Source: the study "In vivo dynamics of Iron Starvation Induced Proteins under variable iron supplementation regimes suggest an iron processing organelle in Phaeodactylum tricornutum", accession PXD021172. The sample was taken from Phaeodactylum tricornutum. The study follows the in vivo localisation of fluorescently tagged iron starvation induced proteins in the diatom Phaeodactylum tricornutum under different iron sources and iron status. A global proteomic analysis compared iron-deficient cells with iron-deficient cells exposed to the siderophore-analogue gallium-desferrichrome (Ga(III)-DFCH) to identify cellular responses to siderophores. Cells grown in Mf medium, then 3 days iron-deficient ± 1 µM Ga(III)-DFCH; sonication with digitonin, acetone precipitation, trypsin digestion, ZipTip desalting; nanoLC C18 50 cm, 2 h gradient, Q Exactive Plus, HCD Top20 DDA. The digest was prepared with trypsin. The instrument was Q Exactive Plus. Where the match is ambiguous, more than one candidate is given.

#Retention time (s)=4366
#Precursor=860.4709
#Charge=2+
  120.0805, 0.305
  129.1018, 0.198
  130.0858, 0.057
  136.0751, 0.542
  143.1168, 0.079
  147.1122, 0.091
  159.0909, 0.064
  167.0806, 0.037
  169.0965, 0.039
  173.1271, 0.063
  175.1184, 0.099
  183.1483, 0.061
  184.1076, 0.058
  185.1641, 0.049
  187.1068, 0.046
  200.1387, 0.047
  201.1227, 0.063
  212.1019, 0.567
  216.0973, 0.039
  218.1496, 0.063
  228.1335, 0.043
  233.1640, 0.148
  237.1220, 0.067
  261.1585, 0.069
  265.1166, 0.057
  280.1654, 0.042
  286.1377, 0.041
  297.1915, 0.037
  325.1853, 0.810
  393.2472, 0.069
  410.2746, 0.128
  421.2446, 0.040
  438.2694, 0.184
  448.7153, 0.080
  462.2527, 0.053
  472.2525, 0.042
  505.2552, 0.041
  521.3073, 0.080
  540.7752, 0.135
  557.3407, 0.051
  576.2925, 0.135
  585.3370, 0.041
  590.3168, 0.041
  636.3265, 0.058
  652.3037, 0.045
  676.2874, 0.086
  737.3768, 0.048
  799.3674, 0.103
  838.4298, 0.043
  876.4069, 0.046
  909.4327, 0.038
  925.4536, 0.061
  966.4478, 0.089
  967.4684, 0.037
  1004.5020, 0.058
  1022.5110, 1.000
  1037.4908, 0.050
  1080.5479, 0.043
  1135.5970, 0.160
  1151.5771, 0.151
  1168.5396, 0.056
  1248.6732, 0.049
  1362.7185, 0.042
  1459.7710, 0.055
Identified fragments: y1 +K (147.1122); y4 +DSL (462.2527); y5 +Q (590.3168); y6 +F (737.3768); y7 +T (838.4298); y8 +S (925.4536); y9 +P (1022.5110); y10 +L (1135.5970); y11 +L (1248.6732); y12 +N (1362.7185); y13 +P (1459.7710); b2 +IF (261.1585); b4 +PN (472.2525); b5 +L (585.3370); y1-H2O (129.1018); y1-NH3 (130.0858); y9-H2O (1004.5020); a2 (233.1640); a5 (557.3407); internal PST (286.1377); internal PNL (325.1853); internal PNLL (438.2694); internal PSTFQD (676.2874); immonium F (120.0805)
Interpretation: IFPNLLPSTFQDSLK
Match confidence: 99%
Next best: none
PTMs: none
Chemical formula: C81H126N18O23
Precursor error: +1.7 ppm
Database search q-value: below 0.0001
Source protein: Letm1 RBD domain-containing protein (PTTT1_LOCUS1284, A0A8J9SM13)
Position in protein: 62-76
Organism: Phaeodactylum tricornutum
Measured neutral mass: 1718.927 Da